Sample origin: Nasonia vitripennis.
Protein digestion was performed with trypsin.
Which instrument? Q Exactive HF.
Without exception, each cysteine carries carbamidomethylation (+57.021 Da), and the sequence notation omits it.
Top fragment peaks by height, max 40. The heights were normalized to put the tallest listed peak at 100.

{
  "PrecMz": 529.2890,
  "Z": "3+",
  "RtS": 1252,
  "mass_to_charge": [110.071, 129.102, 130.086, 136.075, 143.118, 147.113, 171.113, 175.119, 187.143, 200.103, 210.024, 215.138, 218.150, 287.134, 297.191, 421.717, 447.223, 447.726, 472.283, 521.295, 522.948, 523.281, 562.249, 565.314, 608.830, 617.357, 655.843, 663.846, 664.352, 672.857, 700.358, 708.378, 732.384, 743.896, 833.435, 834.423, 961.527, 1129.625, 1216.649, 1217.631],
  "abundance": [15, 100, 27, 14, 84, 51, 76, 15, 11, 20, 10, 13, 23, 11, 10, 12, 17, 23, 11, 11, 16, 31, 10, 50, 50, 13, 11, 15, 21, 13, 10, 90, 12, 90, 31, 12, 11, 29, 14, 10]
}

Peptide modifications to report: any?
No, there is none to report.

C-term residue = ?
Lysine, written K.

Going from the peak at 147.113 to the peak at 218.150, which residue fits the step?
The match is alanine (A): gap 71.037, residue mass 71.037.

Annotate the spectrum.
[(147.113, "y1"), (218.150, "y2"), (617.357, "y6"), (732.384, "y7"), (833.435, "y8"), (961.527, "y9"), (1129.625, "y11"), (565.314, "y11^2"), (1216.649, "y12"), (608.830, "y12^2"), (672.857, "y13^2"), (708.378, "y14^2"), (743.896, "y15^2"), (171.113, "b2"), (129.102, "y1-18"), (130.086, "y1-17"), (143.118, "a2"), (523.281, "precursor-18^3"), (200.103, "AQ internal"), (287.134, "AQS internal"), (297.191, "PAK internal")]

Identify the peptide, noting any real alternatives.
#1 VAAQSPAKTDAQSLAK (99%)

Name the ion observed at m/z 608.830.
The ion y12^2 gives the peak at m/z 608.830; it corresponds to the last 12 residues (SPAKTDAQSLAK), charge 2+.

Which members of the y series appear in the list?
y1, y2, y6, y7, y8, y9, y11, y12, y13, y14 and y15.

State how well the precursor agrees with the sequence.
Since the calculated m/z is 529.2897, the error works out to -1.2 ppm.